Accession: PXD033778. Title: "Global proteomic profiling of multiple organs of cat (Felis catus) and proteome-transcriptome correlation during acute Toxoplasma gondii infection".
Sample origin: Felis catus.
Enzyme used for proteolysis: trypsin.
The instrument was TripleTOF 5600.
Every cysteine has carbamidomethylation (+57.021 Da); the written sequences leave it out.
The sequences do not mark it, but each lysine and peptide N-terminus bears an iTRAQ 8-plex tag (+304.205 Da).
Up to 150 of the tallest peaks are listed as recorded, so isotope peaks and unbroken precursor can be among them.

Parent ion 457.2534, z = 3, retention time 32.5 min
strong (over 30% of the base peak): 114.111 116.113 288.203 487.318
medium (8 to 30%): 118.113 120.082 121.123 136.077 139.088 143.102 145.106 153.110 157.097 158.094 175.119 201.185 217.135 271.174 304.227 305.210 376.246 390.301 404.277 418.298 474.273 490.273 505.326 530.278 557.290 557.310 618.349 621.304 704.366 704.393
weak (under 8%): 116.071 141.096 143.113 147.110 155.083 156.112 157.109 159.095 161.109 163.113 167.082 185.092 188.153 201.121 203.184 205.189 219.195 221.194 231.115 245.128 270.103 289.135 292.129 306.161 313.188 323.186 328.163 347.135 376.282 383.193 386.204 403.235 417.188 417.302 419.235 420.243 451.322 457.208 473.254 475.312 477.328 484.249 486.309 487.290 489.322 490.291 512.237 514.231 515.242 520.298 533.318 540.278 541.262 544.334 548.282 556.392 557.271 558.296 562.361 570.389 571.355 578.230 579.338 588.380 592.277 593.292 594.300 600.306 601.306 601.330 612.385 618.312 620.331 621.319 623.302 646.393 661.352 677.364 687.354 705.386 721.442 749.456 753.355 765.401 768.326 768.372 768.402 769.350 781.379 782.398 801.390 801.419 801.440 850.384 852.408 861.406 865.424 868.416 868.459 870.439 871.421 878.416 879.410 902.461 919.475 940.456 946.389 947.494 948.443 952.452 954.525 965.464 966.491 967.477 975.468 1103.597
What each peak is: 175.119 = y1 +R, 288.203 = y2 +I, 403.235 = y3 +D, 474.273 = y4 +A, 621.304 = y5 +M(ox), 768.372 = y6 +F, 865.424 = y7 +P, 952.452 = y8 +S, 418.298 = b1 +L, 505.326 = b2 +S, 749.456 = b4 +PF, 157.109 = y1-H2O, 158.094 = y1-NH3, 271.174 = y2-NH3, 386.204 = y3-NH3, 487.318 = b2-H2O, 390.301 = a1, 477.328 = a2, 578.230 = int. PFM(ox)AD, 114.111 = reporter ion, 116.113 = reporter ion, 118.113 = reporter ion
Call: LSPFM(ox)ADIR
Confidence: 99%
PTMs: oxidation on M5 | Calculated monoisotopic mass: 1368.7378 Da | Precursor mass error: +0.4 ppm | Share of listed intensity explained: 40% | Protein: Calponin-homology (CH) domain-containing protein (FLNA, A0ABI7VSR4) | Residues: 656-664 | Observed mass: 1368.738 Da